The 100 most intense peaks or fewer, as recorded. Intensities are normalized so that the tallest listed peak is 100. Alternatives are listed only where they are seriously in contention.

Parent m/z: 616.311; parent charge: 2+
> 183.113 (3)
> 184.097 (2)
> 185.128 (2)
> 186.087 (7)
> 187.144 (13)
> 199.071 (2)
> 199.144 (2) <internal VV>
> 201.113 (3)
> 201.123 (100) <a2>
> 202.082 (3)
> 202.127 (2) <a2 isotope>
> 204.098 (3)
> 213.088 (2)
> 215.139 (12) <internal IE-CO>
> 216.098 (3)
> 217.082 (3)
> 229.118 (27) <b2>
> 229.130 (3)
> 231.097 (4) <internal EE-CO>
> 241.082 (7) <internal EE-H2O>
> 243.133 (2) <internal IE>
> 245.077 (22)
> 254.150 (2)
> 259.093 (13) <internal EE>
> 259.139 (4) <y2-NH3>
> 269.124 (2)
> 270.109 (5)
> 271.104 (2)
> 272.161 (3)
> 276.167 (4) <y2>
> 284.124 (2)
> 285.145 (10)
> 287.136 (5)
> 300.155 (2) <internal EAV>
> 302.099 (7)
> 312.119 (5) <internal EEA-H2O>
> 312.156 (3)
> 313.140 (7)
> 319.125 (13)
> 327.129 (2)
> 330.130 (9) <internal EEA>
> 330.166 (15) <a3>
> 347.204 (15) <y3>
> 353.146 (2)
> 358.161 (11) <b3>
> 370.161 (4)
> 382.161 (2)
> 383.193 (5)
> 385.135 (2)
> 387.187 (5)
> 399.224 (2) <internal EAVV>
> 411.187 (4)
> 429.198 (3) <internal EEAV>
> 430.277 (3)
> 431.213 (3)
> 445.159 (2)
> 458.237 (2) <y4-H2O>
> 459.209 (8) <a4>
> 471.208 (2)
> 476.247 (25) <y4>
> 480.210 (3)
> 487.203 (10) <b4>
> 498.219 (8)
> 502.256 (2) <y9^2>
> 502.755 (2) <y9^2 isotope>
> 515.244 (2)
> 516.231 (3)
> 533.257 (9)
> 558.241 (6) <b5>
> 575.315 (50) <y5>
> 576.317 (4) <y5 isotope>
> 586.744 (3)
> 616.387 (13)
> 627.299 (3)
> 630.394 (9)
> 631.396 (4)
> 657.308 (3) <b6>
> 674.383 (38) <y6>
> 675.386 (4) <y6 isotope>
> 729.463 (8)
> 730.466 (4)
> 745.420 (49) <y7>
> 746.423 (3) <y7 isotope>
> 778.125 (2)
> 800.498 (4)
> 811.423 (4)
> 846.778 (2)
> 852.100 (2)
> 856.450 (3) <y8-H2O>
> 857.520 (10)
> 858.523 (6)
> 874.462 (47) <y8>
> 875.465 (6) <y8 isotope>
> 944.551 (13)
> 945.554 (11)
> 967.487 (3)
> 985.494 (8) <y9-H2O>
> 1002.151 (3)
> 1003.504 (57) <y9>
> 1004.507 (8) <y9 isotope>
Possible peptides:
* DIEEAVVEATR [0.99]
Modifications: none
Monoisotopic mass: 1230.6092 Da
Taxon: Chlorobaculum tepidum
Neutral mass: 1230.607 Da
Stretches of unproven order: D1-I2, T10-R11

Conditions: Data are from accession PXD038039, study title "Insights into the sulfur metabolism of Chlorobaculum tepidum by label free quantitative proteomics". Organism(s): Chlorobaculum tepidum TLS. Recorded for this sample: material: whole cell lysate; time: 40 hours post incubation. Cleavage enzyme: trypsin. The peptide ions were fragmented by HCD.